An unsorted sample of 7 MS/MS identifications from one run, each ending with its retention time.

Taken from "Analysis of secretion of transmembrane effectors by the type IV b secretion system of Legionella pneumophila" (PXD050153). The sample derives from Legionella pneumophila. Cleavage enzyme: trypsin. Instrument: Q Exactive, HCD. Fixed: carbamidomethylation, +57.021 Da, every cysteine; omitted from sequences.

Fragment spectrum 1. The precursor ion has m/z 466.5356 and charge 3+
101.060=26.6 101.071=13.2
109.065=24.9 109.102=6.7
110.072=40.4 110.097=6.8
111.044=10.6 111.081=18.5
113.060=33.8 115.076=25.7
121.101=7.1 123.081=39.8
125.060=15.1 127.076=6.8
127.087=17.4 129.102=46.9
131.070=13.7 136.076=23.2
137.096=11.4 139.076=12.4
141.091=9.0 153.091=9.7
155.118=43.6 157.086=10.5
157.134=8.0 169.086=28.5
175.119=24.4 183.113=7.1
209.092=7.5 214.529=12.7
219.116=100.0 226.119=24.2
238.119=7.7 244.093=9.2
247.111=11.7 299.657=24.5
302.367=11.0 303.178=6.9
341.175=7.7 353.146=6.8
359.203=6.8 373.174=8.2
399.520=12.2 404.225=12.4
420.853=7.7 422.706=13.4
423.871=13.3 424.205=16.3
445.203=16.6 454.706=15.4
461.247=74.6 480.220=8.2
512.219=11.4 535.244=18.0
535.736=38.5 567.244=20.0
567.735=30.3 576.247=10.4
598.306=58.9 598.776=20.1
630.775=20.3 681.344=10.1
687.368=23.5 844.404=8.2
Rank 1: M[Oxidation]VQDYM[Oxidation]HGTQR (confidence 0.99)
Fragment annotation:
175.119	y1
303.178	y2
404.225	y3
461.247	y4
598.306	y5
299.657	y5^2+
373.174	y6^2+
454.706	y7^2+
512.219	y8^2+
576.247	y9^2+
247.111	b2
681.344	y6-64
341.175	y6-64^2+
844.404	y7-64
422.706	y7-64^2+
480.220	y8-64^2+
567.244	y9-18^2+
567.735	y9-17^2+
183.113	b2-64
219.116	a2
445.203	precursor-64^3+
101.071	Imm-Q
110.072	Imm-H
136.076	Imm-Y
Retention time: 8.3 min

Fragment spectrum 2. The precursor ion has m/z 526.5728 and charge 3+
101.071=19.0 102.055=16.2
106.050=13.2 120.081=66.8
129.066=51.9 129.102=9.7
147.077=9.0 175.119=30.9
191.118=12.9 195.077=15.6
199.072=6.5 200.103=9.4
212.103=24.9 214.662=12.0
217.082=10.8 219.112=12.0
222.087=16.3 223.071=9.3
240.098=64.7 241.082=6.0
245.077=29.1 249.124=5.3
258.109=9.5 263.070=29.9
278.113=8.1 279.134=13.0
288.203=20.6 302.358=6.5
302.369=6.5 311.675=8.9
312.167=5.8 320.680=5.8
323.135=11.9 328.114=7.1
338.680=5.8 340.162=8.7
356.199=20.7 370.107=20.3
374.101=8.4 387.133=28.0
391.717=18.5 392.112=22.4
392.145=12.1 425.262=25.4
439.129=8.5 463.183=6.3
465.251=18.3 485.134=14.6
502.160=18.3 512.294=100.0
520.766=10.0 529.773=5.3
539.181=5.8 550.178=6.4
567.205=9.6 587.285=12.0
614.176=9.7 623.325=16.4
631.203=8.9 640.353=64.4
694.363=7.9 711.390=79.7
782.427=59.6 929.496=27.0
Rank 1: EQM[Oxidation]DEFAAQSHLR (confidence 0.99)
Fragment annotation:
175.119	y1
288.203	y2
425.262	y3
512.294	y4
640.353	y5
320.680	y5^2+
711.390	y6
356.199	y6^2+
782.427	y7
391.717	y7^2+
929.496	y8
465.251	y8^2+
529.773	y9^2+
587.285	y10^2+
258.109	b2
623.325	y5-17
311.675	y5-18^2+
312.167	y5-17^2+
694.363	y6-17
520.766	y9-18^2+
240.098	b2-18
241.082	b2-17
387.133	b3-18
502.160	b4-18
631.203	b5-18
102.055	a1
191.118	internal FA-28
200.103	internal AQ
217.082	internal DE-28
219.112	internal FA
245.077	internal DE
263.070	internal M[Oxidation]D
374.101	internal M[Oxidation]DE-18
392.112	internal M[Oxidation]DE
392.145	internal DEF
463.183	internal DEFA
539.181	internal M[Oxidation]DEF
101.071	Imm-Q
120.081	Imm-F
Retention time: 16.7 min

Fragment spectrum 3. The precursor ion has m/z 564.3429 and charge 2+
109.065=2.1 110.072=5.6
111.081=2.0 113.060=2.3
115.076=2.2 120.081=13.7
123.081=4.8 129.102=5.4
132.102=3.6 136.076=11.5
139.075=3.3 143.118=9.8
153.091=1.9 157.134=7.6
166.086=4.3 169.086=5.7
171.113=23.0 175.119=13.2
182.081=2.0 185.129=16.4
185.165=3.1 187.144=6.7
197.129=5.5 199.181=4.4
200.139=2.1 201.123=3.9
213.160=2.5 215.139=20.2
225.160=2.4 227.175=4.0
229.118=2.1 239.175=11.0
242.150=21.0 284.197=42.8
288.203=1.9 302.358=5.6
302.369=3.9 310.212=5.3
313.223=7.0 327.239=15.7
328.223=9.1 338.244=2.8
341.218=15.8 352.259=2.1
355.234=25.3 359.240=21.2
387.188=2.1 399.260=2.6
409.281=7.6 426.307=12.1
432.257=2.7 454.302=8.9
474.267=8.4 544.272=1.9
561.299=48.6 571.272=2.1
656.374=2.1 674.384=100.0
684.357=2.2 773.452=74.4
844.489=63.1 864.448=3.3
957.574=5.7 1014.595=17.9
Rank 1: LGLAVISDALR (confidence 0.99)
Fragment annotation:
175.119	y1
288.203	y2
359.240	y3
474.267	y4
561.299	y5
674.384	y6
773.452	y7
844.489	y8
957.574	y9
1014.595	y10
171.113	b2
284.197	b3
355.234	b4
454.302	b5
544.272	y5-17
656.374	y6-18
143.118	a2
327.239	a4
426.307	a5
157.134	internal LA-28
185.129	internal LA
185.165	internal VI-28
201.123	internal IS
213.160	internal VI
242.150	internal GLA
341.218	internal GLAV
387.188	internal ISDA
Retention time: 42.2 min

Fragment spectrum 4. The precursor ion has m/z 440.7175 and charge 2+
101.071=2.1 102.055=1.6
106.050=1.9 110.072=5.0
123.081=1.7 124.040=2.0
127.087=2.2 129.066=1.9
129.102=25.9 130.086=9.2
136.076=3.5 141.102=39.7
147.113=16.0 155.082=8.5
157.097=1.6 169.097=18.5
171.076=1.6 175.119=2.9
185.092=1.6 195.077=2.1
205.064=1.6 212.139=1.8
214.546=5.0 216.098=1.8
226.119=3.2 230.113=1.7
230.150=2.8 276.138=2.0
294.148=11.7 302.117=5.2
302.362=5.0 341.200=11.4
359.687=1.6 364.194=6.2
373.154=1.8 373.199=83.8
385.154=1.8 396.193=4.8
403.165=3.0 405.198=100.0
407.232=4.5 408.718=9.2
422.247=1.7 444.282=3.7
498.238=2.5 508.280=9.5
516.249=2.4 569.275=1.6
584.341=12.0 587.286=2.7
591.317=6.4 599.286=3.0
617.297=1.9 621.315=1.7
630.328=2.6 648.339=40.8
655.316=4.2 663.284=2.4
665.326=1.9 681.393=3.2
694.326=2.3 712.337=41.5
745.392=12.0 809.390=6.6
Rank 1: APGM[Oxidation]TLM[Oxidation]K (confidence 0.99)
Fragment annotation:
147.113	y1
294.148	y2
407.232	y3
508.280	y4
655.316	y5
712.337	y6
809.390	y7
405.198	y7^2+
169.097	b2
226.119	b3
373.154	b4
587.286	b6
129.102	y1-18
130.086	y1-17
230.150	y2-64
276.138	y2-18
444.282	y4-64
591.317	y5-64
648.339	y6-64
694.326	y6-18
745.392	y7-64
373.199	y7-64^2+
396.193	y7-18^2+
569.275	b6-18
141.102	a2
408.718	precursor-64^2+
127.087	internal PG-28
155.082	internal PG
205.064	internal GM[Oxidation]
302.117	internal PGM[Oxidation]
403.165	internal PGM[Oxidation]T
516.249	internal PGM[Oxidation]TL
663.284	internal PGM[Oxidation]TLM[Oxidation]
Retention time: 9.1 min

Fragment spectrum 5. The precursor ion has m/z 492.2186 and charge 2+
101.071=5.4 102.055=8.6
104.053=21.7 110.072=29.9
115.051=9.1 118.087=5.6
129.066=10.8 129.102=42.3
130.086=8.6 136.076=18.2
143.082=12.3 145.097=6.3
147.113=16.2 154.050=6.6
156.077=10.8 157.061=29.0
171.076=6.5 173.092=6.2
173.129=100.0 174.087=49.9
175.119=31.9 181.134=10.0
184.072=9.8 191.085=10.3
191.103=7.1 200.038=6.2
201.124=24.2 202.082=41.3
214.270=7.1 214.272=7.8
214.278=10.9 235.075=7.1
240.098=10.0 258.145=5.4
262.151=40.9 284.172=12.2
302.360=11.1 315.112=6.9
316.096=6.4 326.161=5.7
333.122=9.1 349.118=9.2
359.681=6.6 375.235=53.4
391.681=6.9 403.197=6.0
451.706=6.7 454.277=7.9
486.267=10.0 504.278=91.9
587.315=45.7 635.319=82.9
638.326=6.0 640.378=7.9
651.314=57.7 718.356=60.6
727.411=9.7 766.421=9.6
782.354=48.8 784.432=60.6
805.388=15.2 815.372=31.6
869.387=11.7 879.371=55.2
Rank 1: NSMM[Oxidation]ELSR (confidence 0.95)
Fragment annotation:
175.119	y1
262.151	y2
375.235	y3
504.278	y4
651.314	y5
326.161	y5^2+
782.354	y6
391.681	y6^2+
869.387	y7
202.082	b2
333.122	b3
486.267	y4-18
587.315	y5-64
718.356	y6-64
359.681	y6-64^2+
805.388	y7-64
184.072	b2-18
315.112	b3-18
316.096	b3-17
174.087	a2
102.055	Imm-E
104.053	Imm-M
Retention time: 13.1 min

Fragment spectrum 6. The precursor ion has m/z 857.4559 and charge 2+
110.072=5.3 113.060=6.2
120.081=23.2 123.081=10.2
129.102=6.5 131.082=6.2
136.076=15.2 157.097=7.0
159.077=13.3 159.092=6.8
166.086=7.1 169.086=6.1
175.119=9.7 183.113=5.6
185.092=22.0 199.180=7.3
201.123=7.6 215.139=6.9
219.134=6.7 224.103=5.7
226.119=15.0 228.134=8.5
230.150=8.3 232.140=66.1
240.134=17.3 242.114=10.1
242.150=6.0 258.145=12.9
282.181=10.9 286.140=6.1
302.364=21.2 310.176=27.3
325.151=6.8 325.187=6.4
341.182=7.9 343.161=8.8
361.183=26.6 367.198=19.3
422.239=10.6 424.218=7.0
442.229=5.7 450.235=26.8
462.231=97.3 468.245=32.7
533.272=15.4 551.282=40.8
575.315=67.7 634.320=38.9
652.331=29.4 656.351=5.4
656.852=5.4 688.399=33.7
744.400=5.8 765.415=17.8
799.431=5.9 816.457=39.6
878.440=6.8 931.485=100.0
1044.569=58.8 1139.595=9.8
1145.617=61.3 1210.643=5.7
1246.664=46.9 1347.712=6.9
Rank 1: [Gln->pyro-Glu]-QVVGTTTLDQIITEGR (confidence 0.99)
Fragment annotation:
175.119	y1
232.140	y2
361.183	y3
462.231	y4
575.315	y5
688.399	y6
816.457	y7
931.485	y8
1044.569	y9
1145.617	y10
1246.664	y11
1347.712	y12
310.176	b3
367.198	b4
468.245	b5
1139.595	b11
799.431	y7-17
450.235	b5-18
551.282	b6-18
652.331	b7-18
765.415	b8-18
183.113	a2
282.181	a3
129.102	internal VG-28
131.082	internal GT-28
157.097	internal VG
159.077	internal GT
215.139	internal TL
240.134	internal VGT-18
242.150	internal QI
258.145	internal VGT
Retention time: 49.3 min

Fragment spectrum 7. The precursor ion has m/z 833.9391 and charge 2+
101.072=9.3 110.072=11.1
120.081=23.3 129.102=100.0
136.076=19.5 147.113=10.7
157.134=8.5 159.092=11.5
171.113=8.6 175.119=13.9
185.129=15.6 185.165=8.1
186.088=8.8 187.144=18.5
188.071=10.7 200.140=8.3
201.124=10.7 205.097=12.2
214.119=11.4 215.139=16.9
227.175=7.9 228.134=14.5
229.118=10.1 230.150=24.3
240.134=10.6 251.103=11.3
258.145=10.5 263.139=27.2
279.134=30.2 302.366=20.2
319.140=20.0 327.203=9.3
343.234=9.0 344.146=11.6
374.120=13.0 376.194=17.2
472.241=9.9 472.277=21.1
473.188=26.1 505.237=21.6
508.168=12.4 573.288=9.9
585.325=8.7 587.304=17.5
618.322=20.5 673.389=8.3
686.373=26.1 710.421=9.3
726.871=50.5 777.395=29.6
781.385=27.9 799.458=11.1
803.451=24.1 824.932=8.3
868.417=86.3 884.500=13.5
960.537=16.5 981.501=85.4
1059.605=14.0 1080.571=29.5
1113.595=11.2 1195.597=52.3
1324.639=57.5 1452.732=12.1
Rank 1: ITKEDVLSYIESNR (confidence 0.99)
Fragment annotation:
175.119	y1
376.194	y3
505.237	y4
618.322	y5
781.385	y6
868.417	y7
981.501	y8
1080.571	y9
1195.597	y10
1324.639	y11
1452.732	y12
726.871	y12^2+
777.395	y13^2+
215.139	b2
343.234	b3
472.277	b4
587.304	b5
686.373	b6
799.458	b7
187.144	a2
824.932	precursor-18^2+
201.124	internal LS
230.150	internal TK
240.134	internal KE-18
251.103	internal SY
258.145	internal KE
344.146	internal EDV
472.241	internal KEDV
136.076	Imm-Y
Retention time: 36.2 min